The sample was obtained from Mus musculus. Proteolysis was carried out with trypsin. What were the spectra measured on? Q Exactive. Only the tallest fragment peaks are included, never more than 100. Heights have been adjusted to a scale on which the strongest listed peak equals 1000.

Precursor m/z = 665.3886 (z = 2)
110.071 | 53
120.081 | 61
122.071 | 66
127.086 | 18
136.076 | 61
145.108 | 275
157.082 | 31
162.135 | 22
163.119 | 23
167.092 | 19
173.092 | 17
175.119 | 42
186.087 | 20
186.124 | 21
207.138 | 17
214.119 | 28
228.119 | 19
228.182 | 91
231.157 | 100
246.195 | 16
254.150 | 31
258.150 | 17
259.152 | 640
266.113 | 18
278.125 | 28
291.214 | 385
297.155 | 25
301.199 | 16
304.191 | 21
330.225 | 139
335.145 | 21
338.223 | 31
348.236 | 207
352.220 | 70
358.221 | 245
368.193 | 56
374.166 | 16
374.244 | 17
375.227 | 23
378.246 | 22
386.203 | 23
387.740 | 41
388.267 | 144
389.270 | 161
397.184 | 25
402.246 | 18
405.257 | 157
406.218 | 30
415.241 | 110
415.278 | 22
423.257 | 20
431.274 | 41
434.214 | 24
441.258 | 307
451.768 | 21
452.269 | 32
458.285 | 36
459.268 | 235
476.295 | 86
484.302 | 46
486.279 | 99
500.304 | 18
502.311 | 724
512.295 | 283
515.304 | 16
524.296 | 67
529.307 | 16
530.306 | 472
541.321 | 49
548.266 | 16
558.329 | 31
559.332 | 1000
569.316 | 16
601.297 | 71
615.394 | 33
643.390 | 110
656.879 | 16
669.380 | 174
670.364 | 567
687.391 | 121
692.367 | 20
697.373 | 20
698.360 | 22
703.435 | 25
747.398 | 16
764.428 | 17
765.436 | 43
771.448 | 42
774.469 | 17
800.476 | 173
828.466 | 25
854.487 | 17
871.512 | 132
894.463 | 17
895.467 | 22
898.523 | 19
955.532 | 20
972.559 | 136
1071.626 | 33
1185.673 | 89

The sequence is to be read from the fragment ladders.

Neutral precursor mass: 1328.763 Da, from m/z 665.3886 at charge 2+.

y series, read from the C-terminus, starting from water plus a proton (19.018):
y1 291.214: +272.196 = K(+144.10)
y2 348.236: +57.022 = G
y3 405.257: +57.021 = G
y4 502.311: +97.054 = P
y5 559.332: +57.021 = G
y6 687.391: +128.059 = Q
y7 800.476: +113.085 = L/I
y8 871.512: +71.036 = A
y9 972.559: +101.047 = T
y10 1071.626: +99.067 = V
Last y ion to whole peptide (MH+): 258.14 = N with the terminal +144.10

For the b series, read from the N-terminus and start from a proton (1.007):
b1 259.152: +258.145 = N with the terminal +144.10
b2 358.221: +99.069 = V
b3 459.268: +101.047 = T
b4 530.306: +71.038 = A
b5 643.390: +113.084 = L/I
b6 771.448: +128.058 = Q
b7 828.466: +57.018 = G

So the match is [+144.1021]-NVTAIQGPGGK[+144.1021], and its mass works out to 1328.766 Da. Telling L from I takes more than these masses.

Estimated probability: 0.99
Ion assignments:
cleaved tag: 145.108
internal TA: 173.092
internal QG: 186.087
a1: 231.157
b1: 259.152
y1: 291.214
a2: 330.225
y2: 348.236
b2: 358.221
y3: 405.257
a3: 431.274
b3-H2O: 441.258
b3: 459.268
y4-H2O: 484.302
y4: 502.311
b4-H2O: 512.295
b4: 530.306
y5: 559.332
a5: 615.394
b5: 643.390
prec-NH3++: 656.879
y6-NH3: 670.364
y6: 687.391
b6: 771.448
y7: 800.476
b7: 828.466
y8-NH3: 854.487
y8: 871.512
y9-NH3: 955.532
y9: 972.559
y10: 1071.626